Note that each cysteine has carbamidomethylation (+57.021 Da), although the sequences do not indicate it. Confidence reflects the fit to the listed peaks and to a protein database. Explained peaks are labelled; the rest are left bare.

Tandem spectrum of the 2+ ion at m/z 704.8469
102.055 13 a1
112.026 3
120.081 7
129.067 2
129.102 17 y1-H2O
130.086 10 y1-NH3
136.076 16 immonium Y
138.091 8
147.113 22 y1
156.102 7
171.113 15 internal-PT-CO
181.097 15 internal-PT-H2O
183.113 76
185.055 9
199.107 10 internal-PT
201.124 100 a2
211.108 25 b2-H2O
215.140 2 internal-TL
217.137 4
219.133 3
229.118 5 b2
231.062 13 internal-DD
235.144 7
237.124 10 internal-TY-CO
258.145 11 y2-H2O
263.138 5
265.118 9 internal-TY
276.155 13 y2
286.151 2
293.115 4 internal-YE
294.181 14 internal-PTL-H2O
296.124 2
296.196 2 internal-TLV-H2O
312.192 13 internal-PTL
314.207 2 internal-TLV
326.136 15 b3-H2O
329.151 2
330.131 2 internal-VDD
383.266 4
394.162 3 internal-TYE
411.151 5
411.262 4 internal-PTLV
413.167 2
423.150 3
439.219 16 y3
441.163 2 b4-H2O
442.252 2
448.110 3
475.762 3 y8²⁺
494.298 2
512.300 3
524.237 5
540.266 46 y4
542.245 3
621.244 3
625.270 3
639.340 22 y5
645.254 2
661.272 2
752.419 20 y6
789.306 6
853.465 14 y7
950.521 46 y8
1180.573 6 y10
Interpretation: EVDDPTLVTYEK (confidence 0.99)
Modifications: none
Molecular formula: C62H97N13O24
Precursor mass error: +1.6 ppm
From protein: Serine/threonine protein kinase (HMPREF9195_01334, A0AA87NMB4)
Observed mass: 1407.679 Da

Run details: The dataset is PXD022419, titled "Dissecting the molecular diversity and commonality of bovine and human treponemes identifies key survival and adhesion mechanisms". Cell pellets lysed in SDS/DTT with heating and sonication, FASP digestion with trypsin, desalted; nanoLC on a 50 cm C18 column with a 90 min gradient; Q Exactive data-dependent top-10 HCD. Digestion of the proteins employed trypsin. Instrument of acquisition: Q Exactive.